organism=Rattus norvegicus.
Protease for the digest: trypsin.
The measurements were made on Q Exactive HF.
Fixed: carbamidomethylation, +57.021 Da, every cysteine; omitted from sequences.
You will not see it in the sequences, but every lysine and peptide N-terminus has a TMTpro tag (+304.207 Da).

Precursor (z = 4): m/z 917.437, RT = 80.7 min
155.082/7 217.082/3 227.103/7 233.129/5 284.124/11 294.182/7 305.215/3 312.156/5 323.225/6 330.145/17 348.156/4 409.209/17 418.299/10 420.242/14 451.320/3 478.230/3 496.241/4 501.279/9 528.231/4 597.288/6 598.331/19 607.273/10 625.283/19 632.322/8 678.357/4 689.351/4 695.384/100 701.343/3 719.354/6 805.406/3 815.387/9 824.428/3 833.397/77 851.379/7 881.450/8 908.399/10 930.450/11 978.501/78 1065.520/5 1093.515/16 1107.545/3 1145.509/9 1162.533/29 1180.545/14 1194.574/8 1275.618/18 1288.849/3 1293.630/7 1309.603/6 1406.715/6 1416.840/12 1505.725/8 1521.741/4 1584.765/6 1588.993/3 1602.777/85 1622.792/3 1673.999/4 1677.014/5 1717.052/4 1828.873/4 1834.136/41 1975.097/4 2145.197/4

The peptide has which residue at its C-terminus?
Arginine (R).

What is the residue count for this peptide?
Length: 32 residues.

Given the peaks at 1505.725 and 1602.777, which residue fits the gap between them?
The gap amounts to 97.052; the matching residue is proline (P) at residue mass 97.053.

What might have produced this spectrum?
{"DPDSNPYSLLDTSEPEPPVDSEPGEPPPASAR": "99%"}

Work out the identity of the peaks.
mz,ion
155.082,internal PG
217.082,internal DT
227.103,internal EP
284.124,internal EPG
294.182,internal PPV
305.215,cleaved tag
312.156,internal PVD
330.145,internal PYS-H2O
348.156,internal PYS
409.209,internal PPVD
420.242,b1
478.230,internal PGEPP
496.241,internal PPVDS
501.279,y5
528.231,internal PVDSE
598.331,y6
625.283,internal PPVDSE
632.322,b3
678.357,y7-NH3
689.351,internal PYSLLD
695.384,y7
701.343,b4-H2O
719.354,b4
805.406,a5
815.387,b5-H2O
824.428,y8
833.397,b5
881.450,y9
930.450,b6
978.501,y10
1065.520,a7
1093.515,b7
1107.545,y11
1162.533,b8-H2O
1180.545,b8
1194.574,y12
1275.618,b9-H2O
1293.630,b9
1309.603,y13
1406.715,b10
1505.725,y15
1521.741,b11
1584.765,y16-H2O
1602.777,y16
1622.792,b12
1828.873,y18

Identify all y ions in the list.
y5, y6, y7, y8, y9, y10, y11, y12, y13, y15, y16 and y18.